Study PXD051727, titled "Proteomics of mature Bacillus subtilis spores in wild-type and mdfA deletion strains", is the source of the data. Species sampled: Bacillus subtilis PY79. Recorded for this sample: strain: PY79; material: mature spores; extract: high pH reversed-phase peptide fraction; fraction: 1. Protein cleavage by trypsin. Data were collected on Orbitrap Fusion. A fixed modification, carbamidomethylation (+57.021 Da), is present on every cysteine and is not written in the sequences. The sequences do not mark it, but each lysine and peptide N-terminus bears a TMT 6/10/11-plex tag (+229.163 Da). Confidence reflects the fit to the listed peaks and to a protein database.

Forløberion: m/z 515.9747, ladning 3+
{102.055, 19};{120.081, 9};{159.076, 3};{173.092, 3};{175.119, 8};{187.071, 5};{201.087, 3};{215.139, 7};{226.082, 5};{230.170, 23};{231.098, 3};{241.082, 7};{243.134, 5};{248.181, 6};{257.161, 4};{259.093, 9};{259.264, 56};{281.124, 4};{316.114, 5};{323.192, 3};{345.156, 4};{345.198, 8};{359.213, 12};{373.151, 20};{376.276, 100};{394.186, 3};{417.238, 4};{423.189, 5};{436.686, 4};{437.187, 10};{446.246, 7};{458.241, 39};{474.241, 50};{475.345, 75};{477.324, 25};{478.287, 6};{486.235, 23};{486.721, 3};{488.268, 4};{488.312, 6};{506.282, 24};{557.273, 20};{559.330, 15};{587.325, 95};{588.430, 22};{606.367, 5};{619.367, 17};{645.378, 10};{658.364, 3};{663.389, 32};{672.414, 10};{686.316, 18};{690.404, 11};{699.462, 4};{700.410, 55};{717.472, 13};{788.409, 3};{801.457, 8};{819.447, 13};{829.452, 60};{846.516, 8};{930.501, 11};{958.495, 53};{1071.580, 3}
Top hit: DELIEELVK
Assignment confidence: 0.99
Runners-up: n/a
Formula: C64[13C]8H122N12[15N]2O22
Theoretical neutral mass: 1544.9067 Da
Precursor error: -2.9 ppm
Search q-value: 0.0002
From protein: UPF0297 protein YrzL (yrzL, Q7WY61)
Residues: 71-79
Observed mass: 1544.902 Da
Fragment assignments: {"102.055": "imm. E", "215.139": "internal EL-28", "230.170": "intact tag", "231.098": "internal EE-28", "241.082": "internal EE-18", "243.134": "internal EL", "259.093": "internal EE", "345.198": "b1", "376.276": "y1", "446.246": "a2", "474.241": "b2", "475.345": "y2", "559.330": "a3", "587.325": "b3", "588.430": "y3", "672.414": "a4", "699.462": "y4-18", "700.410": "b4", "717.472": "y4", "801.457": "a5", "829.452": "b5", "846.516": "y5", "930.501": "a6", "958.495": "b6", "1071.580": "b7"}